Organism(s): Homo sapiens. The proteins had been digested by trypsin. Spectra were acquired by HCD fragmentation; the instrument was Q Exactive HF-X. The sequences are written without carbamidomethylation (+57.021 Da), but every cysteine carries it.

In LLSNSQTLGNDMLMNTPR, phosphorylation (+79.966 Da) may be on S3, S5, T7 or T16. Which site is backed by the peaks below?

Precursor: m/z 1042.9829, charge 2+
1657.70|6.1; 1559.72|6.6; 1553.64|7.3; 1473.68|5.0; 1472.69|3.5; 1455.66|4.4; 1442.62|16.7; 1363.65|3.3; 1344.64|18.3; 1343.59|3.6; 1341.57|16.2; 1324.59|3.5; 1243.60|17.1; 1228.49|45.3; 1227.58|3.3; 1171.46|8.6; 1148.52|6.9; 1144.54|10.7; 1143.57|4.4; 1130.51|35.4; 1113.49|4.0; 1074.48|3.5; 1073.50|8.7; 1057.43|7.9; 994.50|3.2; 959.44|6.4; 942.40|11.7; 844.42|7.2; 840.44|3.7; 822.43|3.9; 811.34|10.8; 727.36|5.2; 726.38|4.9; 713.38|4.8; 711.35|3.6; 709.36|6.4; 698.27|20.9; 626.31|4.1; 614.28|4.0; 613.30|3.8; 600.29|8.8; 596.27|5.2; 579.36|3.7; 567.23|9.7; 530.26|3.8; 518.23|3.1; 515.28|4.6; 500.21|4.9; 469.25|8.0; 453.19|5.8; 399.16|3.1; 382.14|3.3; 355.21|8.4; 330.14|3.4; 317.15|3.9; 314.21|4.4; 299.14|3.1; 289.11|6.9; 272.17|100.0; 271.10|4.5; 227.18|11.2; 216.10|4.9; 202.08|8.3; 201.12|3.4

LLSNSQTLGNDMLMNT(ph)PR, with T16 as the site. y5 at 698.27, y10 at 1228.49 and y11 at 1341.57 can be matched with the modification on T16, but not with it on T7. When tested against y5 at 698.27, y10 at 1228.49 and y12 at 1442.62, the placement at T16 holds and the placement at S5 does not. y5 at 698.27, y10 at 1228.49 and y12 at 1442.62 can be matched with the modification on T16, but not with it on S3.

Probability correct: 0.99
Annotated peaks: 272.17 [y2], 453.19 [y3], 567.23 [y4], 698.27 [y5], 942.40 [y7], 1057.43 [y8], 1171.46 [y9], 1228.49 [y10], 1341.57 [y11], 1442.62 [y12], 1657.70 [y14], 227.18 [b2], 314.21 [b3], 515.28 [b5], 1143.57 [b11], 355.21 [y3-H3PO4], 469.25 [y4-H3PO4], 600.29 [y5-H3PO4], 713.38 [y6-H3PO4], 844.42 [y7-H3PO4], 959.44 [y8-H3PO4], 1073.50 [y9-H3PO4], 1130.51 [y10-H3PO4], 1243.60 [y11-H3PO4], 1344.64 [y12-H3PO4], 1472.69 [y13-H3PO4], 1553.64 [y13-NH3], 1559.72 [y14-H3PO4], 626.31 [b6-NH3], 726.38 [b7-H2O], 727.36 [b7-NH3], 840.44 [b8-NH3], 201.12 [LS internal], 202.08 [SN internal], 216.10 [SQ internal], 271.10 [SNS-H2O internal], 289.11 [SNS internal], 299.14 [SQT-H2O internal], 317.15 [SQT internal], 330.14 [NSQ internal], 1473.68 [y13-H3PO4 M+1]